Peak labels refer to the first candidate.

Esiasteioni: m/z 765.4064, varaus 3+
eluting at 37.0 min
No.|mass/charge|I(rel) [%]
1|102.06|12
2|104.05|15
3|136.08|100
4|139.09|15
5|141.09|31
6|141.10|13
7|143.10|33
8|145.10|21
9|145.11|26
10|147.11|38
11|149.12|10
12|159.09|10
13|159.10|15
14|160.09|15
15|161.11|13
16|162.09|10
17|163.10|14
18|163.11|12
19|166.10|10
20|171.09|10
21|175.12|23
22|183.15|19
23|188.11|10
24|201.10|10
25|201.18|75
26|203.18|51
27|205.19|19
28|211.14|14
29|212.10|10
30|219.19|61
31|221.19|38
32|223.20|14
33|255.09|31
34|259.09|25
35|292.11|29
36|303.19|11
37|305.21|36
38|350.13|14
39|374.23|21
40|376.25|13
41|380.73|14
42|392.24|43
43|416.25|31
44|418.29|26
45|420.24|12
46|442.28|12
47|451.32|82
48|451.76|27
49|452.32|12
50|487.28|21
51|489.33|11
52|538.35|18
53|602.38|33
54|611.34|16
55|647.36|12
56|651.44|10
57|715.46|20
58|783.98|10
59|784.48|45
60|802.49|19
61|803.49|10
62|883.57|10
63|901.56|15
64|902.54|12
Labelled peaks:
104.05 immonium M
136.08 immonium Y
305.21 tag ion
350.13 YAD internal
392.24 b(1)
451.32 y(1)
602.38 b(3)
611.34 y(2)
715.46 b(4)
784.48 b(5)-H2O
802.49 b(5)
901.56 b(6)
Peptide: [+304.2054]-SPLLSVYADMSNTC[+57.0215]K[+304.2054]
Certainty: 90%
Modified residues: an iTRAQ 8-plex tag on the N-terminus, carbamidomethylation on C14 and an iTRAQ 8-plex tag on K15 | Chemical formula: C85[13C]14H164N24[15N]2O31S2 | Mass error: +2.9 ppm | Intensity explained: 30% | Bonds covered: 7 of 14 | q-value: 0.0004 | Neutral mass: 2293.197 Da | Residues the ladder does not order: P2-L3, Y7-T13

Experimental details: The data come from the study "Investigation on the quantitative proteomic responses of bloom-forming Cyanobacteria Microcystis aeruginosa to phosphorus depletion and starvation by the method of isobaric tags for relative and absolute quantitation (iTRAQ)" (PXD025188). The biological source of the sample is Microcystis aeruginosa. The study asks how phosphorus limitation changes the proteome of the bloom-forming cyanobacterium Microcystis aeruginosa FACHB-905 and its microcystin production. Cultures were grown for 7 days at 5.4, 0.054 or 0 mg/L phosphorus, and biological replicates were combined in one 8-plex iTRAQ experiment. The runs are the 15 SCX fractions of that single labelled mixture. Experimental condition: strain: FACHB-905; material: cells; medium: BG-11 with varied phosphorus; time: 7 days; mixed conditions: phosphorus 5.4 mg/L (2 replicates), 0.054 mg/L (3 replicates), 0 mg/L (3 replicates); fraction: SCX fraction 5. Peptides were produced with trypsin as the protease. Acquisition: HCD on Q Exactive HF.